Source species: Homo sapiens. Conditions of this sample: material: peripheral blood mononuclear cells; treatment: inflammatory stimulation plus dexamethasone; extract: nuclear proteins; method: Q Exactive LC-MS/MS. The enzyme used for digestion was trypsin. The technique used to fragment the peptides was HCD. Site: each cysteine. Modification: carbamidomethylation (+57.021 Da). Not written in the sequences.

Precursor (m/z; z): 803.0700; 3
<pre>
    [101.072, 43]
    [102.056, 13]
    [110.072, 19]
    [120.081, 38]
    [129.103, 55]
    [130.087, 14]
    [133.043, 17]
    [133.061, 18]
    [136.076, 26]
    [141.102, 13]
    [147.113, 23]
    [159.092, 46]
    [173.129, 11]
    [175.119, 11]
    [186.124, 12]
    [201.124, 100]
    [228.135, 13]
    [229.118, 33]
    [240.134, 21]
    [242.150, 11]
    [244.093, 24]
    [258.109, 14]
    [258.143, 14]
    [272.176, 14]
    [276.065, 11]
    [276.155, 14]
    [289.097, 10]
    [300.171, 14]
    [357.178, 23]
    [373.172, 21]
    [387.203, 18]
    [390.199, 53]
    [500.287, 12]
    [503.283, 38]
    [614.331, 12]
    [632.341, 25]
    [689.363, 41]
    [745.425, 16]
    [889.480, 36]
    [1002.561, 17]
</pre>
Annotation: 147.113 y1 | 276.155 y2 | 390.199 y3 | 503.283 y4 | 689.363 y5 | 889.480 y7 | 1002.561 y8 | 229.118 b2 | 357.178 b3 | 632.341 b5 | 745.425 b6 | 129.103 y1-H2O | 130.087 y1-NH3 | 258.143 y2-H2O | 373.172 y3-NH3 | 614.331 b5-H2O | 201.124 a2 | 228.135 IN internal | 242.150 LQ internal | 244.093 QD internal | 258.109 QE internal | 272.176 LW-CO internal | 276.065 DC internal | 289.097 CQ internal | 300.171 LW internal | 387.203 SLW internal | 500.287 LSLW internal | 101.072 imm(Q) | 102.056 imm(E) | 120.081 imm(F) | 133.043 imm(C(cam)) | 159.092 imm(W)
Peptide matches:
1. DLQKFLQDCQELSLWINEK: 0.99
Molecular formula: C107H167N27O34S
Calculated monoisotopic mass: 2406.1889 Da
Precursor mass error: -0.3 ppm
Matched intensity: 87%
Cleavages seen: 11 of 18
Protein match: Spectrin beta chain, non-erythrocytic 1 (SPTBN1, Q01082)
Taxon: Homo sapiens
Measured neutral mass: 2406.188 Da
Order not shown by the fragments: D1-L2, K4-F5, Q7-E11, S13-L14